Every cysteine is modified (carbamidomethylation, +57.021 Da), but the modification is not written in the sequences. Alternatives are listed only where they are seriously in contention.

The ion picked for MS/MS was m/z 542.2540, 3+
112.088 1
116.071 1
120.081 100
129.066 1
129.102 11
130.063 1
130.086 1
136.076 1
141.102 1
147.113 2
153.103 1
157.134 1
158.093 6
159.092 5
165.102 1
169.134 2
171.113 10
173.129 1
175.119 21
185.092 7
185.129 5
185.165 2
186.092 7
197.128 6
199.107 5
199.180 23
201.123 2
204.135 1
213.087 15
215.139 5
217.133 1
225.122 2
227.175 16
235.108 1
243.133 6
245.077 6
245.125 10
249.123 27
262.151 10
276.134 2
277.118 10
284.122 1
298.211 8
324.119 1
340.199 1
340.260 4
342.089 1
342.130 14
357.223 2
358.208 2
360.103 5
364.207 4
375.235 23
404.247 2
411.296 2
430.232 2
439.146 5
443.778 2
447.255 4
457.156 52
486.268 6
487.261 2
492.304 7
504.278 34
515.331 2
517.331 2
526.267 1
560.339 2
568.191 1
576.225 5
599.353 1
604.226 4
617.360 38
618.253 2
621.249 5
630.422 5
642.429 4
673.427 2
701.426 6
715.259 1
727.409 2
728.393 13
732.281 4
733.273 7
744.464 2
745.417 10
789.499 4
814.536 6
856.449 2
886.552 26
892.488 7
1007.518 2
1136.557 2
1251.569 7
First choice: FEPDEDFQLELSR (confidence 0.99)
Formula: C72H105N17O26
Theoretical neutral mass: 1623.7417 Da
Error: -0.9 ppm
Intensity explained: 67%
Protein match: Platelet-derived growth factor (PDGF) family profile domain-containing protein (DPMN_116218, A0A9D4QTC7)
Species: Dreissena polymorpha
Measured neutral mass: 1623.740 Da
Order not fixed by the main ion series: F1-E2, P3-D4
Assignments: 112.088 immonium R-17, 120.081 immonium F, 158.093 y1-17, 173.129 internal LS-28, 175.119 y1, 185.092 internal PD-28, 201.123 internal LS, 213.087 internal PD, 215.139 internal LE-28, 225.122 internal LE-18, 243.133 internal LE, 245.077 internal DE, 245.125 y2-17, 249.123 a2, 262.151 y2, 276.134 internal FQ, 277.118 b2, 324.119 internal EPD-18, 342.130 internal EPD, 357.223 y3-18, 358.208 y3-17, 360.103 internal DED, 364.207 y6-18^2, 375.235 y3, 457.156 internal PDED, 486.268 y4-18, 504.278 y4, 599.353 y5-18, 604.226 internal PDEDF, 617.360 y5, 715.259 b6-18, 727.409 y6-18, 728.393 y6-17, 732.281 internal PDEDFQ, 733.273 b6, 745.417 y6, 892.488 y7, 1007.518 y8, 1136.557 y9

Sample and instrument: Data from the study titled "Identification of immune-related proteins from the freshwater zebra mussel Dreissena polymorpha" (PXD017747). The sample was obtained from Dreissena polymorpha. The protease here was trypsin. Tandem mass spectra were obtained on Q Exactive HF.